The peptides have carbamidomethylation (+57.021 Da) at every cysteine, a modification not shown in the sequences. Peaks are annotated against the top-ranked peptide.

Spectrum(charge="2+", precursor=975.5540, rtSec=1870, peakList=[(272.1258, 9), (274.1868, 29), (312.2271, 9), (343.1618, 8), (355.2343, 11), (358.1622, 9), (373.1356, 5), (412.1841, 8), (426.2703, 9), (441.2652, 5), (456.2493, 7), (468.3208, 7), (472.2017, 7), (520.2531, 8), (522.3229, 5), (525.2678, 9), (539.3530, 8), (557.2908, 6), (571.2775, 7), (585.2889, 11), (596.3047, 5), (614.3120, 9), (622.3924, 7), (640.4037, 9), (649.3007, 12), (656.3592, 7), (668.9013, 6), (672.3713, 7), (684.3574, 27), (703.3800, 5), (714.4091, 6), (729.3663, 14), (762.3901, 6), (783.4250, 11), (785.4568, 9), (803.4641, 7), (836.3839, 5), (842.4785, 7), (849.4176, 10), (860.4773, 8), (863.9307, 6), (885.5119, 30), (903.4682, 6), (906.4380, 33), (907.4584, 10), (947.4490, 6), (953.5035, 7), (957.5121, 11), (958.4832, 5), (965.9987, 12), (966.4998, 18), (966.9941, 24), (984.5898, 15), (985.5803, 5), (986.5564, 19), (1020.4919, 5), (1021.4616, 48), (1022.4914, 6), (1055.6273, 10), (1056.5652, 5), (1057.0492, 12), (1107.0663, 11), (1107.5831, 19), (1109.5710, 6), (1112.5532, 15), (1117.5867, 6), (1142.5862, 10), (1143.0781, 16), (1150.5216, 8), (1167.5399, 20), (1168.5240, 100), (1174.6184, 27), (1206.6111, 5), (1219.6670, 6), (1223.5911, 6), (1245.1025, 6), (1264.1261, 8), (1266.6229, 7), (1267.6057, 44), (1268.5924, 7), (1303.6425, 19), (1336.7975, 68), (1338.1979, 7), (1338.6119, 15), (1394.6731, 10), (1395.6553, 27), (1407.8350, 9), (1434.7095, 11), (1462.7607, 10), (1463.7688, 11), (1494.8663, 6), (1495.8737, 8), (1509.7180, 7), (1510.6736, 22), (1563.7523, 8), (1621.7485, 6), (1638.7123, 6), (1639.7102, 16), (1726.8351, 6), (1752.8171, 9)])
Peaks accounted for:
y9	984.5898
y10	1055.6273
y13	1336.7975
y13^2+	668.9013
y14	1407.8350
y15	1494.8663
b3	272.1258
b5	456.2493
b7	614.3120
b6-H2O	525.2678
b7-H2O	596.3047
y15 M+1	1495.8737
Candidate peptides:
1. GDVIASAPALAPALLSEAKR, 90%
Mods: none
Molecular formula: C86H148N24O27
Mass error: -0.6 ppm
Share of listed intensity explained: 13%
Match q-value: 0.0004
Species: Myxococcus xanthus
Neutral mass: 1949.093 Da
Order taken from the database: G1-V3, I4-A5, P8-L10, P12-R20

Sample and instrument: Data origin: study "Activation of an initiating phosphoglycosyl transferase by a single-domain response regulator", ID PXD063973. Sample species: Myxococcus xanthus DK 1622. Sample conditions: strain: DK1622 background; material: cells. The peptides result from digestion with trypsin. Instrument = Orbitrap Exploris 480; fragmentation = HCD.